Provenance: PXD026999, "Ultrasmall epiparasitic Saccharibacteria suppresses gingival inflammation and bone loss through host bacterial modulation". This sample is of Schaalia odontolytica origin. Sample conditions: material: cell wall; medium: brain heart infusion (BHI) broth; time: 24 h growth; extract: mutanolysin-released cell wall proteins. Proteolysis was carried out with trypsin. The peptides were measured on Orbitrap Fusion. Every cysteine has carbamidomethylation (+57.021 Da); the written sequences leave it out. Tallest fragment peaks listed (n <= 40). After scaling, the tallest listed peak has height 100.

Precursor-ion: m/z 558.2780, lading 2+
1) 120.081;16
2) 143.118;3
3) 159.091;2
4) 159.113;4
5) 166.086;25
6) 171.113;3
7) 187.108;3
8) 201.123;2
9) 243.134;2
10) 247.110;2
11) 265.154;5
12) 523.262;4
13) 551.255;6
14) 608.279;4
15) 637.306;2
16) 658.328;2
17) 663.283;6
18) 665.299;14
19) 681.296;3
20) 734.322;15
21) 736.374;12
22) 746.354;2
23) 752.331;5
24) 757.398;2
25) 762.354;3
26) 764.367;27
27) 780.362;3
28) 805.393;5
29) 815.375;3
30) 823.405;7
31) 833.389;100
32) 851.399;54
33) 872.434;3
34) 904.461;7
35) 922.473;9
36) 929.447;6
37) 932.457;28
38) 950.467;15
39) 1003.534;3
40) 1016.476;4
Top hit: VAQDHGGVSVF, 0.99
PTMs: none
Mass error: +0.6 ppm
Intensity explained: 82%
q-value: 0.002
From protein: ATP synthase subunit beta (atpD, A0A857A8Q1)
Protein positions: 184-194
Protein's organism: Schaalia odontolytica
Order not fixed by the main ion series: Q3-H5
Peak annotations:
1) 120.081;16 [F immonium]
2) 143.118;3 [a2]
3) 159.091;2 [n/a]
4) 159.113;4 [internal VS-CO]
5) 166.086;25 [y1]
6) 171.113;3 [b2]
7) 187.108;3 [internal VS]
8) 201.123;2 [n/a]
9) 243.134;2 [n/a]
10) 247.110;2 [n/a]
11) 265.154;5 [y2]
12) 523.262;4 [a5]
13) 551.255;6 [b5]
14) 608.279;4 [b6]
15) 637.306;2 [a7]
16) 658.328;2 [n/a]
17) 663.283;6 [n/a]
18) 665.299;14 [b7]
19) 681.296;3 [n/a]
20) 734.322;15 [n/a]
21) 736.374;12 [a8]
22) 746.354;2 [b8-H2O]
23) 752.331;5 [n/a]
24) 757.398;2 [n/a]
25) 762.354;3 [n/a]
26) 764.367;27 [b8]
27) 780.362;3 [n/a]
28) 805.393;5 [n/a]
29) 815.375;3 [n/a]
30) 823.405;7 [a9]
31) 833.389;100 [b9-H2O]
32) 851.399;54 [b9]
33) 872.434;3 [n/a]
34) 904.461;7 [n/a]
35) 922.473;9 [a10]
36) 929.447;6 [n/a]
37) 932.457;28 [b10-H2O]
38) 950.467;15 [b10]
39) 1003.534;3 [n/a]
40) 1016.476;4 [y10]